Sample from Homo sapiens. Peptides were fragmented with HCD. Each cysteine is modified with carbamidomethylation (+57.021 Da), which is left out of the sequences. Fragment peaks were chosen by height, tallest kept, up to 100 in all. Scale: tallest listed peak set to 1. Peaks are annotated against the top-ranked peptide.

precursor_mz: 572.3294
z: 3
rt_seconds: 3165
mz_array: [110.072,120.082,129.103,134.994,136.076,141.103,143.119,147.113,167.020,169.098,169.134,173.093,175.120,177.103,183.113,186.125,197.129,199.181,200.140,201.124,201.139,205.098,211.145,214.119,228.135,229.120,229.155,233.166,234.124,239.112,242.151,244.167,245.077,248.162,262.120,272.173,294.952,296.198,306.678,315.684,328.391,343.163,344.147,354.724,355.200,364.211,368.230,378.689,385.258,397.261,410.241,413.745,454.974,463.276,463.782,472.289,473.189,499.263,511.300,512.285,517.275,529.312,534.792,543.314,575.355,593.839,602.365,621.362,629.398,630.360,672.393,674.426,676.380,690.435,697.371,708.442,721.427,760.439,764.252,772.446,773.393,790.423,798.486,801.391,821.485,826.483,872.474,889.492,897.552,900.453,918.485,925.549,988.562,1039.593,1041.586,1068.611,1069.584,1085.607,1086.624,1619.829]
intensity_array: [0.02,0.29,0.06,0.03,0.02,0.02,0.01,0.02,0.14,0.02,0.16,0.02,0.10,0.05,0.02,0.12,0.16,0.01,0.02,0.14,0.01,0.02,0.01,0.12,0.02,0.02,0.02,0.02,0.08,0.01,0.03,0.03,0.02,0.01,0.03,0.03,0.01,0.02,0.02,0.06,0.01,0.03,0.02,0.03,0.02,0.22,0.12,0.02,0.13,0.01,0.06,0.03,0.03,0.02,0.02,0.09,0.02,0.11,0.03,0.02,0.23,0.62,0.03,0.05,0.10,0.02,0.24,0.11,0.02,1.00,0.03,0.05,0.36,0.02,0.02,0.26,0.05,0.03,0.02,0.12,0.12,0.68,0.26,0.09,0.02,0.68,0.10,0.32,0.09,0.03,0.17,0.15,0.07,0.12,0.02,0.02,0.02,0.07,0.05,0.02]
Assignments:
175.120,y1 +R
385.258,y3 +PL
472.289,y4 +S
529.312,y5 +G
676.380,y6 +F
790.423,y7 +N
889.492,y8 +V
988.562,y9 +V
1085.607,y10 +P
543.314,y10²⁺
517.275,b5
630.360,b6 +L
315.684,b6²⁺
364.211,b7²⁺ +P
826.483,b8 +V
413.745,b8²⁺
925.549,b9 +V
463.276,b9²⁺
1039.593,b10 +N
593.839,b11²⁺ +F
368.230,y3-NH3
228.135,y4-NH3²⁺
511.300,y5-H2O
512.285,y5-NH3
773.393,y7-NH3
872.474,y8-NH3
534.792,y10-NH3²⁺
499.263,b5-H2O
306.678,b6-H2O²⁺
602.365,a6
798.486,a8
897.552,a9
169.134,internal PV-CO
173.093,internal TA
177.103,internal FG-CO
183.113,internal SL-H2O
186.125,internal VN-CO
197.129,internal PV
201.124,internal SL
205.098,internal FG
211.145,internal LP
214.119,internal VN
234.124,internal NF-CO
262.120,internal NF
296.198,internal PVV
355.200,internal GSPL
410.241,internal PVVN
120.082,immonium F
463.782,b9²⁺ isotope
Hits:
  RTATSLPVVNFGSPLR, probability 99%
Formula: C76H127N23O22
Precursor mass error: +8.0 ppm
Bond coverage: 10 of 15
Protein match: MAP7 domain-containing protein 2 (MAP7D2, Q96T17)
Residues whose order the peaks leave open: R1-S5, P14-L15